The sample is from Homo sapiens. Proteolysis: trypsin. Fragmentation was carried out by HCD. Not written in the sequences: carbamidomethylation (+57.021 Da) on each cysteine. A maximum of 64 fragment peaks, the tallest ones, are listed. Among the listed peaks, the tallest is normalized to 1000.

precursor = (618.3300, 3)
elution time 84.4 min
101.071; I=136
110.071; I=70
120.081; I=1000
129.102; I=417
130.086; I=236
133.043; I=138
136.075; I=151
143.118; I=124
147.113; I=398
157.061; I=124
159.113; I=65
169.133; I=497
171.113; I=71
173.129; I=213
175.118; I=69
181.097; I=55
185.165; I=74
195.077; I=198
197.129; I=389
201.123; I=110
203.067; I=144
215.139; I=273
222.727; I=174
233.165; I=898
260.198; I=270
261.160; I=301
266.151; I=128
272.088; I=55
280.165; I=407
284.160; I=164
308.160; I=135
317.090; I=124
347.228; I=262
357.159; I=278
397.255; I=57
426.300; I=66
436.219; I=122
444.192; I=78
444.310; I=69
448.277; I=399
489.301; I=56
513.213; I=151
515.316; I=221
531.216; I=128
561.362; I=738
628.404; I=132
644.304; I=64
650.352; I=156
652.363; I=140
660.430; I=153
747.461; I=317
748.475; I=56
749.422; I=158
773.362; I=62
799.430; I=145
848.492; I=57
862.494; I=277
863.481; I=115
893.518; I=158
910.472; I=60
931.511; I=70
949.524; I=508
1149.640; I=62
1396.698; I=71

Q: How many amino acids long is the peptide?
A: Length: 17 residues.

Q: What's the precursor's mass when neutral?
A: It is 1851.968 Da, since (m/z − 1.00728) × 3 gives that value.

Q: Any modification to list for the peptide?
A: No, none to report.

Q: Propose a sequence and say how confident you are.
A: IFPVCSSLSDSVITSLK
P(correct): 99%

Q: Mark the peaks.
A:
immonium F	120.081
y1-H2O	129.102
y1-NH3	130.086
immonium C(cam)	133.043
y1	147.113
int(PV-CO)	169.133
int(SL-CO)	173.129
int(PV)	197.129
int(SL)	201.123
int(SD)	203.067
int(IT)	215.139
a2	233.165
y2	260.198
b2	261.160
y3	347.228
int(PVC)	357.159
int(PVCS)	444.192
y4	448.277
y5	561.362
int(PVCSSL)	644.304
y6	660.430
y7	747.461
b7-H2O	773.362
y8	862.494
y9-H2O	931.511
y9	949.524
y11	1149.640
y13	1396.698

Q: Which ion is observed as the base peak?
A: You are looking at immonium F at m/z 120.081, which corresponds to the immonium ion of phenylalanine.

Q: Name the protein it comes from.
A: Fucose-1-phosphate guanylyltransferase (FPGT, O14772), residues 540 to 556.